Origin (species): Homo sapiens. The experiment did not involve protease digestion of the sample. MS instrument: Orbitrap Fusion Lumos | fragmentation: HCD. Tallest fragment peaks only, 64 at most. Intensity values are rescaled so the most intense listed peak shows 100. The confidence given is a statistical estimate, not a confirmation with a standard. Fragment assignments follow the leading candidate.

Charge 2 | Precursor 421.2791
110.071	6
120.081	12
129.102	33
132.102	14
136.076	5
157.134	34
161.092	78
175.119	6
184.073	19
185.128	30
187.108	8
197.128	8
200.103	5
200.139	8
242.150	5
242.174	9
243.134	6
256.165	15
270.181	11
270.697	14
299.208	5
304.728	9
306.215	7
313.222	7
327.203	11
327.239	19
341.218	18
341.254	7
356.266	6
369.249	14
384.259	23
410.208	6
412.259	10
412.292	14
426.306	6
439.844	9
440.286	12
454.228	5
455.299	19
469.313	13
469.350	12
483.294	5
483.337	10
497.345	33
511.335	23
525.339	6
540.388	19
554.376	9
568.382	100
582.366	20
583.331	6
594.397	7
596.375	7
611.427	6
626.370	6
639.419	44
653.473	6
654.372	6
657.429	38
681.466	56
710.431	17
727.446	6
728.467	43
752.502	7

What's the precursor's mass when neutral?
Evaluating 2 × (m/z − 1.00728) gives 840.544 Da.

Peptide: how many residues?
Residues: 9.

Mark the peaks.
{"161.092": "y2 +AA", "657.429": "y7", "728.467": "y8 +A", "185.128": "b2 +IA", "313.222": "b3 +K", "412.292": "b4 +V", "469.313": "b5 +G", "568.382": "b6 +V", "681.466": "b7 +L", "752.502": "b8 +A", "256.165": "y3-H2O", "157.134": "a2", "540.388": "a6", "653.473": "a7", "200.139": "int AK", "270.181": "int GVL", "299.208": "int AKV", "341.218": "int GVLA", "369.249": "int VGVL", "384.259": "int KVGV"}

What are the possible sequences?
IAKVGVLAA [secure, 99%]

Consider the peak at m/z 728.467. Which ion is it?
The ion observed at m/z 728.467 is y8. It represents the last 8 residues (AKVGVLAA), charge 1+.